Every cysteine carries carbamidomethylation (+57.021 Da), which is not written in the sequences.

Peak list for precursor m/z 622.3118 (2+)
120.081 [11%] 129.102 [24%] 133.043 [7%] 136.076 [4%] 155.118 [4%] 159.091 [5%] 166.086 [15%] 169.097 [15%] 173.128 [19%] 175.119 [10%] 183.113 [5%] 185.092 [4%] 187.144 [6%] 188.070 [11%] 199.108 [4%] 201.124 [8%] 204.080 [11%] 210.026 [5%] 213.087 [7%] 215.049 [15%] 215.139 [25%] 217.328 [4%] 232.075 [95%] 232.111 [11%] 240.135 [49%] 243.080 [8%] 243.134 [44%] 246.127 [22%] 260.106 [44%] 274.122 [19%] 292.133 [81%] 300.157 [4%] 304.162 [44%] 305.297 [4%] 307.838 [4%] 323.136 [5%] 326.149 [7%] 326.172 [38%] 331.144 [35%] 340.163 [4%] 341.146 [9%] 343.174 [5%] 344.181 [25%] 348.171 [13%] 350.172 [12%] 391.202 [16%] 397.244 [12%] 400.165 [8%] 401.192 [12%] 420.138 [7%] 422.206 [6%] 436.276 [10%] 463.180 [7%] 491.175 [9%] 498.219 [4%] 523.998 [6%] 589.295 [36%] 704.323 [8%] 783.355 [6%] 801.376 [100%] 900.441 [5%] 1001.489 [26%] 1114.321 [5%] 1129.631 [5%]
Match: LETVPDGIDER - 0.99
PTMs: none | Elemental formula: C52H86N14O21 | Precursor mass error: -0.1 ppm | Backbone bonds with an ion: 7 of 10 | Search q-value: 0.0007 | Protein: Nucleoporin Nup54 alpha-helical domain-containing protein (npp-1, Q9U3B9) | Position in protein: 439-449 | Taxon: Caenorhabditis elegans | Termini: one end was not made by the enzyme
Marked peaks:
  175.119 y_1
  215.139 a_2
  243.134 b_2
  304.162 y_2
  326.172 b_3-H2O
  344.181 b_3
  401.192 y_7++
  498.219 int. PDGID
  589.295 y_5
  704.323 y_6
  783.355 y_7-H2O
  801.376 y_7
  900.441 y_8
  1001.489 y_9

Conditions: The sample material stems from Caenorhabditis elegans. The sample: strain: syp-4::ha(ie29); gfp::cosa-1(meIs8); genotype: HA-tagged SYP-4, GFP-tagged COSA-1; material: meiotic nuclei from germline; time: young adult (48 hours after L1); medium: peptone-enriched nematode growth medium with E. coli OP50; treatment: bait: anti-HA antibody (SYP-4::HA); extract: anti-HA immunoprecipitation, in-gel digestion. The protein sample was treated with chymotrypsin for digestion.